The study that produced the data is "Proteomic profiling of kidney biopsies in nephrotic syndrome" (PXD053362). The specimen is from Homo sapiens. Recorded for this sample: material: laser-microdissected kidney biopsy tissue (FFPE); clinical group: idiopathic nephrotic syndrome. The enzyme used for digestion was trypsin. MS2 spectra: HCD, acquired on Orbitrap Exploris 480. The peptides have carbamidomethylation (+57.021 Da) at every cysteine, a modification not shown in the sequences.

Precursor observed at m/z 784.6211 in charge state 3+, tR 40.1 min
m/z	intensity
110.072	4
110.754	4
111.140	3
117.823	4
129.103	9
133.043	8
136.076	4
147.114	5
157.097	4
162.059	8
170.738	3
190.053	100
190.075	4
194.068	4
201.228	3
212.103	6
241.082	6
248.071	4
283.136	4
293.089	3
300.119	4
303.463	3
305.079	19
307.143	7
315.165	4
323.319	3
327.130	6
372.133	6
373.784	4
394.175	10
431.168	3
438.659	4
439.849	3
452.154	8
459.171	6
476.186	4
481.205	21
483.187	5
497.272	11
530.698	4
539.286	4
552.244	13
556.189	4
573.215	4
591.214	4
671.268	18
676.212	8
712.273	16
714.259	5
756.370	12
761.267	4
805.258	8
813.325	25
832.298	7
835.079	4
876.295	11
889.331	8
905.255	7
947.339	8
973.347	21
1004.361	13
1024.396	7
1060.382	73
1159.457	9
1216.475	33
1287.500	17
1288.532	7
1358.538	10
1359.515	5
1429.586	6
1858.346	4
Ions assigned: 147.114 = y(1); 307.143 = y(2); 394.175 = y(3); 481.205 = y(4); 552.244 = y(5); 712.273 = y(6); 813.325 = y(7); 973.347 = y(8); 1060.382 = y(9); 530.698 = y(9)++; 1159.457 = y(10); 1216.475 = y(11); 1287.500 = y(12); 1358.538 = y(13); 1429.586 = y(14); 1024.396 = y(19)++; 190.053 = b(1); 305.079 = b(2); 676.212 = b(5); 129.103 = y(1)-H2O; 671.268 = y(13)-NH3++; 241.082 = b(2)-CH4SO; 905.255 = b(7)-H2O; 162.059 = a(1); 157.097 = GV internal; 212.103 = PN internal; 248.071 = CS internal; 315.165 = AGVS internal; 327.130 = DPN internal; 372.133 = PNC internal; 133.043 = imm. C(cam)
Top candidate: [+42.0106]-M[+15.9949]DPNCSCAAAGVSCTCASSCK, 99%
Modifications: acetylation on the N-terminus and oxidation on M1
Cleavages seen: 17 of 20
Protein: Metallothionein-1G (MT1G, P13640)
Species: Homo sapiens
Precursor neutral mass: 2350.841 Da